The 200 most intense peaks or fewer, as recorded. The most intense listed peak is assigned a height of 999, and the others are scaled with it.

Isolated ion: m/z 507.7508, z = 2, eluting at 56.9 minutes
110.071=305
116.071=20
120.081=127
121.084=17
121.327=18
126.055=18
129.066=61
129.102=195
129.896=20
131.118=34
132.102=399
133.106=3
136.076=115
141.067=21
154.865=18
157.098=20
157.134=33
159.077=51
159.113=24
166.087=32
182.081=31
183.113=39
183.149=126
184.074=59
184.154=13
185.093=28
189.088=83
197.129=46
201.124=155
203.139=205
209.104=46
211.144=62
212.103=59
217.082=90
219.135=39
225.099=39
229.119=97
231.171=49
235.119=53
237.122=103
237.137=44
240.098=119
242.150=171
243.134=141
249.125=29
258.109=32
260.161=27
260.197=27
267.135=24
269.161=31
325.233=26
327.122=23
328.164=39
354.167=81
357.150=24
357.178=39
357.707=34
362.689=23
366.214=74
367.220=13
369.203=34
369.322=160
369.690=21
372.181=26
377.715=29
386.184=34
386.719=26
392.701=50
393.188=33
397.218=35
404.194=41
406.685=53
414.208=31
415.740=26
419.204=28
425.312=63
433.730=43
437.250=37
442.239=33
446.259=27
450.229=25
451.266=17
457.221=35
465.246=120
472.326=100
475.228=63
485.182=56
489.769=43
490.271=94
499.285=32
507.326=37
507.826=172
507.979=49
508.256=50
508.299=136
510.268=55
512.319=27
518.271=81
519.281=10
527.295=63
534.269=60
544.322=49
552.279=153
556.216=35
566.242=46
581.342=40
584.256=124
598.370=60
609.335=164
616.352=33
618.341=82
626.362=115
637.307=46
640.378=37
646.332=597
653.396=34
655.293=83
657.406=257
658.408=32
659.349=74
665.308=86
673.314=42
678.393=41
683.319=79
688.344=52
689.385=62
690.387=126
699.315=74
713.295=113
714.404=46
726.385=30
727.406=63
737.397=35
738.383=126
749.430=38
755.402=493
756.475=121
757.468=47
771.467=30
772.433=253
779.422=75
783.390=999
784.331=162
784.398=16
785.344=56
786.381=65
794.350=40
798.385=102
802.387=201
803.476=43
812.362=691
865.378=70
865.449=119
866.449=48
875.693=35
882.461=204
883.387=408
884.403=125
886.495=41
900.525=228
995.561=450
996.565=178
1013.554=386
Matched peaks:
812.362 → b7
132.102 → y1
110.071 → imm(H)
203.139 → y2
201.124 → a2
552.279 → b5
465.246 → b4
229.119 → b2
665.308 → b6-H2O
683.319 → b6
786.381 → y7
534.269 → b5-H2O
485.182 → int. HSME
406.685 → b7++
794.350 → b7-H2O
437.250 → a4
133.106 → y1 iso1
Plausible peptides:
1) VEVHSMEAL (prob. 0.99)
Modifications: none | Elemental formula: C43H71N11O15S | Matched intensity: 17% | Bonds covered: 6 of 8 | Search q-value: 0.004 | Protein's organism: Homo sapiens | Order taken from the database: V1-E2, V3-H4

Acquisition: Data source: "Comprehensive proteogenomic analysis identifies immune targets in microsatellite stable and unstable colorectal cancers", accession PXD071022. Sample: Homo sapiens. Experimental condition: material: primary tumor tissue (large intestine); clinical group: colorectal adenocarcinoma; extract: HLA class I peptides (W6/32 immunoprecipitation). The peptides were measured without protease digestion. The mass spectrometer was Orbitrap Ascend.